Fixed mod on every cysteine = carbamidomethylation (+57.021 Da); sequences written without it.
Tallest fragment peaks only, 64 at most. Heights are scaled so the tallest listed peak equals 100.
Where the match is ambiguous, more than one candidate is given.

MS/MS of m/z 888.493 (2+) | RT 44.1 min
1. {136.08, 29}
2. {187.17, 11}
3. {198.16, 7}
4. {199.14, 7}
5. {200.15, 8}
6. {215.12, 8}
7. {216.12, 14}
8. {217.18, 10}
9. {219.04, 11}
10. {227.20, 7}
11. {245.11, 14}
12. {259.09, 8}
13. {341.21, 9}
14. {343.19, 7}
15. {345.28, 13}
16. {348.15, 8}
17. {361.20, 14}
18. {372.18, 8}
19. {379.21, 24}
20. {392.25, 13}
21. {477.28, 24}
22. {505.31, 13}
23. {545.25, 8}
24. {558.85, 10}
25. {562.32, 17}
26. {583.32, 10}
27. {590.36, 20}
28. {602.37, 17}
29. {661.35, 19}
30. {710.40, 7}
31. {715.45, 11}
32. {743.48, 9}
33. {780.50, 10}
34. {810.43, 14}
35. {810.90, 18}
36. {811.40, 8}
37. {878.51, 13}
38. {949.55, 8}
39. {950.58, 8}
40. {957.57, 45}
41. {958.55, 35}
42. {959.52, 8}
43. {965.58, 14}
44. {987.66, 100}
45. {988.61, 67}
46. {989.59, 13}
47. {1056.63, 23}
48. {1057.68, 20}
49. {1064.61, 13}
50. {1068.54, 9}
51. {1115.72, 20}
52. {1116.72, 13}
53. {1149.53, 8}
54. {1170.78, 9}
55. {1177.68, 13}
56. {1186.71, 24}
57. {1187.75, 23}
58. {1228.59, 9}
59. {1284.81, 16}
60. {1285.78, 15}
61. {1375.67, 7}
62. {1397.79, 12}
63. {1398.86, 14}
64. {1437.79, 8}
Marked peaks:
- 345.28: y3 +VAR
- 743.48: y7
- 987.66: y9 +PF
- 1115.72: y10 +K
- 1186.71: y11 +A
- 219.04: b2 +AF
- 348.15: b3 +E
- 477.28: b4 +E
- 590.36: b5 +L
- 661.35: b6 +A
- 602.37: b11(2+)
- 562.32: a5
- 988.61: y9 M+1
- 1116.72: y10 M+1
- 1187.75: y11 M+1
Potential peptides:
1. AFEELAKPFGILDVAR (confidence 99%)
Modified residues: none
Elemental formula: C83H130N20O23
Calculated monoisotopic mass: 1774.9618 Da
Explained intensity: 38%
Cleavages seen: 9 of 15
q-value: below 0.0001
Organism: Nitrosopumilus maritimus
Neutral mass: 1774.971 Da
Residues whose order the peaks leave open: A1-F2, P8-F9, G10-I11, L12-D13, V14-R16

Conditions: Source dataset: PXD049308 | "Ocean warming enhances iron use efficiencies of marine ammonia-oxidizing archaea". Sample species: Nitrosopumilus maritimus SCM1. Recorded for this sample: strain: SCM1; material: whole cells; medium: trace metal clean medium with 1 mM ammonia. Digestion protease: trypsin. Data acquired on Orbitrap Fusion. Fragment m/z values are accurate only to about 0.5.